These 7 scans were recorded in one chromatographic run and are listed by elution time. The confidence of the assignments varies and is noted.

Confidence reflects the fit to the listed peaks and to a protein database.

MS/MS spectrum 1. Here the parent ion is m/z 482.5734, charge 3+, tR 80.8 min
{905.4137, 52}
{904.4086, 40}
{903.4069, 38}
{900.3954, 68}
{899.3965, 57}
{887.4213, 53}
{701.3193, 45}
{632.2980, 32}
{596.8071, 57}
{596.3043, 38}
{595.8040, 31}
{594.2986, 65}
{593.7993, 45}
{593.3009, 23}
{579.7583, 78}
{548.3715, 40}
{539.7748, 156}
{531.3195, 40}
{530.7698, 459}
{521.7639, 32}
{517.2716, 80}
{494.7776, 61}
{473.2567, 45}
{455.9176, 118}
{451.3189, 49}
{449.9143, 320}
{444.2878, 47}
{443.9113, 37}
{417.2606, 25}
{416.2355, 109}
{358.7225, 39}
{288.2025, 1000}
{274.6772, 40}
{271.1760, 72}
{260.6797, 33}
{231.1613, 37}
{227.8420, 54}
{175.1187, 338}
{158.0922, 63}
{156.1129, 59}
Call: [TMTpro]-RSVS[Phospho]DNDIR (high)
Molecular formula: C49[13C]7H98N17[15N]2O23P; Error: -0.9 ppm; Protein's organism: Homo sapiens; Measured neutral mass: 1444.698 Da; Residues the ladder does not order: V3-S4, N6-D7
Peak labels:
y1: 175.1187
y2: 288.2025
y4: 517.2716
y5: 632.2980
b1²⁺: 231.1613
b2²⁺: 274.6772
b7²⁺: 579.7583
y1-NH3: 158.0922
y2-NH3: 271.1760
y6-H3PO4: 701.3193
y8-H3PO4: 887.4213
b2-NH3: 531.3195
b4-H3PO4²⁺: 358.7225
b5-H3PO4²⁺: 416.2355
b6-H3PO4²⁺: 473.2567
b7-H3PO4²⁺: 530.7698
parent-H3PO4³⁺: 449.9143

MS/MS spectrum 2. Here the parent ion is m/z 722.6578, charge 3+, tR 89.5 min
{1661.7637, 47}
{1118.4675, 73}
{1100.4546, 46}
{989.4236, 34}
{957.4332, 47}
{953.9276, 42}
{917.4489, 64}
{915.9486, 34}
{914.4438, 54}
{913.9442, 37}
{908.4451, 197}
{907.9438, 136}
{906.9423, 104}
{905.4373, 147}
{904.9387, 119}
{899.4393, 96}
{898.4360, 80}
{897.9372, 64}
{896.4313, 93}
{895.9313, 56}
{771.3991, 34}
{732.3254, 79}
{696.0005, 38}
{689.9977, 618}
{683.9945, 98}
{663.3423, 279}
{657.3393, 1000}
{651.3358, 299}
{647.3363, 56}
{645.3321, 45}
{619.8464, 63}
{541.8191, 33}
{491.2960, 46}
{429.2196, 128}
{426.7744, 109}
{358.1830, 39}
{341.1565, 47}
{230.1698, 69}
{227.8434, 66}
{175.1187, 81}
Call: [TMTpro]-K[TMTpro]DETSS[Phospho]SSEANS[Phospho]R (medium); [TMTpro]-K[TMTpro]DETS[Phospho]SSSEANS[Phospho]R (very low)
The doubt is over which residue is modified.
Protein's organism: Homo sapiens; Measured neutral mass: 2164.952 Da
Peak labels, assuming the first:
y1: 175.1187
b2²⁺: 426.7744
b3²⁺: 491.2960
b4²⁺: 541.8191
y3-H3PO4: 358.1830
y4-H3PO4: 429.2196
y7-H3PO4: 732.3254
b6-H3PO4²⁺: 619.8464
b9-H3PO4²⁺: 771.3991
parent-H3PO4³⁺: 689.9977

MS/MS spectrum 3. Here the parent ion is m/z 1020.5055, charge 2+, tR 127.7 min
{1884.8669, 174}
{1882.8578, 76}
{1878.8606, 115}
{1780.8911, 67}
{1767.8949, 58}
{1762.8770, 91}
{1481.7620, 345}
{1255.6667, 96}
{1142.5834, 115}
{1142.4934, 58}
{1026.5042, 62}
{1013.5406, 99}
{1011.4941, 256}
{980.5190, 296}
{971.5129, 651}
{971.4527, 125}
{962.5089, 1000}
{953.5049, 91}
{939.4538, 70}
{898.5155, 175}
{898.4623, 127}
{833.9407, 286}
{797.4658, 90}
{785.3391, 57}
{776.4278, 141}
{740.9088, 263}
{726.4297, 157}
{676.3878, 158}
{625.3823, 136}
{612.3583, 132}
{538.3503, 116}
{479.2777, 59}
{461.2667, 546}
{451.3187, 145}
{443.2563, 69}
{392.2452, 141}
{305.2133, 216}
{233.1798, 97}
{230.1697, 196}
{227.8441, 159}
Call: [TMTpro]-SS[Phospho]PELEDTATSSK[TMTpro] (high)
Molecular formula: C70[13C]14H141N16[15N]4O35P; Error: +0.4 ppm; Protein's organism: Homo sapiens; Measured neutral mass: 2038.996 Da; Residues the ladder does not order: P3-E4
Peak labels:
y1: 451.3187
y2: 538.3503
y3: 625.3823
y4: 726.4297
y5: 797.4658
y6: 898.5155
y7: 1013.5406
y8: 1142.5834
y9: 1255.6667
y11: 1481.7620
b1: 392.2452
b4: 785.3391
b7: 1142.4934
b2-H3PO4: 461.2667
parent-H3PO4²⁺: 971.5129
parent-H2O²⁺: 1011.4941
intact tag: 305.2133

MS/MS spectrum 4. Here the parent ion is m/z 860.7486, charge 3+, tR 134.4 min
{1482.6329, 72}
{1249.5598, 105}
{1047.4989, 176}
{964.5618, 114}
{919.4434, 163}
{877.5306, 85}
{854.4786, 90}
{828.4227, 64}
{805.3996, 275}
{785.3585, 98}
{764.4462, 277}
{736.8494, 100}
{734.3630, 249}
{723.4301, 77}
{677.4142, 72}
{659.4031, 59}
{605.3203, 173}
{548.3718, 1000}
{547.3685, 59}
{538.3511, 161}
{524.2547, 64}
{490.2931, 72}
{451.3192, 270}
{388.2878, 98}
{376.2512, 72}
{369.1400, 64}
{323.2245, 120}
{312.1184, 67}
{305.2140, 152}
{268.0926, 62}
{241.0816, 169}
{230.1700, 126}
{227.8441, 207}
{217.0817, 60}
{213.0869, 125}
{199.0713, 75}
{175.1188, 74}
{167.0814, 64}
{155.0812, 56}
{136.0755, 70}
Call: [TMTpro]-ANDEANQSDTS[Phospho]VSLSEPK[TMTpro] (medium); [TMTpro]-ANDEANQSDT[Phospho]SVSLSEPK[TMTpro] (very low)
The doubt is over which residue is modified.
Protein's organism: Homo sapiens; Measured neutral mass: 2579.224 Da
Peak labels, assuming the first:
y1: 451.3192
y2: 548.3718
y3: 677.4142
y4: 764.4462
y5: 877.5306
y6: 964.5618
b1: 376.2512
b2: 490.2931
b3: 605.3203
b4: 734.3630
b5: 805.3996
b6: 919.4434
b7: 1047.4989
b9: 1249.5598
y3-H2O: 659.4031
int(DT-H2O): 199.0713
int(DT): 217.0817
intact tag: 305.2140

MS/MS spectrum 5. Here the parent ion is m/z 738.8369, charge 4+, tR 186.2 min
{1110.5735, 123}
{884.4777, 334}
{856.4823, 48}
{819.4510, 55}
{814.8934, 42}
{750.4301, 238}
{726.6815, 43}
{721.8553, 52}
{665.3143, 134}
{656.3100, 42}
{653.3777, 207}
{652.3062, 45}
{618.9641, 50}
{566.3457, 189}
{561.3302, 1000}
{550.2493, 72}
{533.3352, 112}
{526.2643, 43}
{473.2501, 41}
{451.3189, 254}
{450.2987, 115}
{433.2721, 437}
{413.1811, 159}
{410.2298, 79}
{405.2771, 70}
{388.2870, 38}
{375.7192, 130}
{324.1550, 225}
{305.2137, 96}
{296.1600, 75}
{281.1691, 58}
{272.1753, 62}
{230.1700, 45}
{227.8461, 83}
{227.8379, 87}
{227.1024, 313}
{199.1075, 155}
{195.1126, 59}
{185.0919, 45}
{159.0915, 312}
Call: [TMTpro]-QQPPEPEWIGDGES[Phospho]TS[Phospho]PSDK[TMTpro] (medium); [TMTpro]-QQPPEPEWIGDGEST[Phospho]S[Phospho]PSDK[TMTpro] (very low)
The doubt is over which residue is modified.
Protein's organism: Homo sapiens; Measured neutral mass: 2951.318 Da
Peak labels, assuming the first:
y1: 451.3189
y2: 566.3457
y3: 653.3777
y4: 750.4301
y4²⁺: 375.7192
b1: 433.2721
b2: 561.3302
b5: 884.4777
b7: 1110.5735
y5-H3PO4: 819.4510
y5-H3PO4²⁺: 410.2298
a1: 405.2771
a2: 533.3352
a5: 856.4823
int(PS): 185.0919
int(PP): 195.1126
int(PE-CO): 199.1075
int(PE): 227.1024
int(PPE): 324.1550
int(PEW): 413.1811
int(PEWI): 526.2643
int(PPEPE): 550.2493
imm. W: 159.0915
intact tag: 305.2137

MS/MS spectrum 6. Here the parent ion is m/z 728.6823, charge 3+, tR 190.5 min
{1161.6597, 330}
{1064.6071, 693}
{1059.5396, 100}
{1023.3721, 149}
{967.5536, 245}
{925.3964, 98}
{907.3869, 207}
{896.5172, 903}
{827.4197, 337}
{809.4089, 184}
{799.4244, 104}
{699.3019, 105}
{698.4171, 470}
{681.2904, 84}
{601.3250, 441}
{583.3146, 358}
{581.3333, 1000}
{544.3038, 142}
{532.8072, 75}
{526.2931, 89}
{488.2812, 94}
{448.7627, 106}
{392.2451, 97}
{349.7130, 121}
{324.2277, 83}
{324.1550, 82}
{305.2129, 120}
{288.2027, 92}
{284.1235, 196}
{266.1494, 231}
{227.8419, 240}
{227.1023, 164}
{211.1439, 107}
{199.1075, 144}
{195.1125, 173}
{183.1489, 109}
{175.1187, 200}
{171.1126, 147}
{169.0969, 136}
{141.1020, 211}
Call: [TMTpro]-SS[Phospho]T[Phospho]GPEPPAPTPLLAER (fairly high)
Molecular formula: C83[13C]7H149N21[15N]2O35P2; Error: +0.6 ppm; Protein's organism: Homo sapiens; Measured neutral mass: 2183.025 Da; Residues the ladder does not order: S2-E6, P10-T11, P12-L13, L14-E16
Peak labels:
y1: 175.1187
y4: 488.2812
y6: 698.4171
y6²⁺: 349.7130
y8: 896.5172
y8²⁺: 448.7627
y9: 967.5536
y10: 1064.6071
y10²⁺: 532.8072
y11: 1161.6597
y11²⁺: 581.3333
b1: 392.2451
b6: 1023.3721
b4-H3PO4: 699.3019
b6-H3PO4: 925.3964
int(PA-CO): 141.1020
int(PA): 169.0969
int(PT-CO): 171.1126
int(PL-CO): 183.1489
int(PP): 195.1125
int(PT): 199.1075
int(PL): 211.1439
int(PE): 227.1023
int(PPA): 266.1494
int(GPE): 284.1235
int(PEP): 324.1550
int(PLL): 324.2277
intact tag: 305.2129

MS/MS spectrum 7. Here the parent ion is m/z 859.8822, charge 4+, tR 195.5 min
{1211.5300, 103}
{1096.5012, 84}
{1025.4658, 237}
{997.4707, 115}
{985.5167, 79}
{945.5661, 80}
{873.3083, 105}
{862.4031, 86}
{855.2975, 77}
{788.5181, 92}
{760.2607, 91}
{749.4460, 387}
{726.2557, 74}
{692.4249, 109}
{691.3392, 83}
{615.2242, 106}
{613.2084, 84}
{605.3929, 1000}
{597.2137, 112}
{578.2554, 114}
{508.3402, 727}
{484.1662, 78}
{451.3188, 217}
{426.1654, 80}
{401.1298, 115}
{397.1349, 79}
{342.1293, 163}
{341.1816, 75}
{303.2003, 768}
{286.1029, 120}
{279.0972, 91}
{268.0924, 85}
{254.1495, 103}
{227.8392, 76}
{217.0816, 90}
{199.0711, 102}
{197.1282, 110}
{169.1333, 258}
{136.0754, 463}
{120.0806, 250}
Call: [Acetyl]-ASES[Phospho]DTEEFYDAPEDVHLGGGYPVGSPGK[TMTpro] (low); [Acetyl]-AS[Phospho]ESDTEEFYDAPEDVHLGGGYPVGSPGK[TMTpro] (very low); [Acetyl]-ASESDT[Phospho]EEFYDAPEDVHLGGGYPVGSPGK[TMTpro] (very low)
The doubt is over which residue is modified.
Protein's organism: Homo sapiens; Measured neutral mass: 3435.500 Da
Peak labels, assuming the first:
y1: 451.3188
y2: 508.3402
y3: 605.3929
y3²⁺: 303.2003
y4: 692.4249
y5: 749.4460
y7: 945.5661
y17²⁺: 985.5167
b6-H3PO4: 615.2242
b8-H3PO4: 873.3083
int(PV-CO): 169.1333
int(PV): 197.1282
int(SE-H2O): 199.0711
int(SE): 217.0816
int(PVG): 254.1495
int(YD): 279.0972
int(PVGS): 341.1816
int(PED): 342.1293
int(FYD): 426.1654
int(PEDVH): 578.2554
int(PEDVHL): 691.3392
imm. F: 120.0806
imm. Y: 136.0754

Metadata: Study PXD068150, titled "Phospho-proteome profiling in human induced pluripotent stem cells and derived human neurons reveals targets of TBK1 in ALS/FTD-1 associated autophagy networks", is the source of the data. Species: Homo sapiens. Recorded for this sample: method: TMTpro 18-plex, Orbitrap HCD MS2. Digestion of the proteins employed trypsin. Fragmentation by HCD.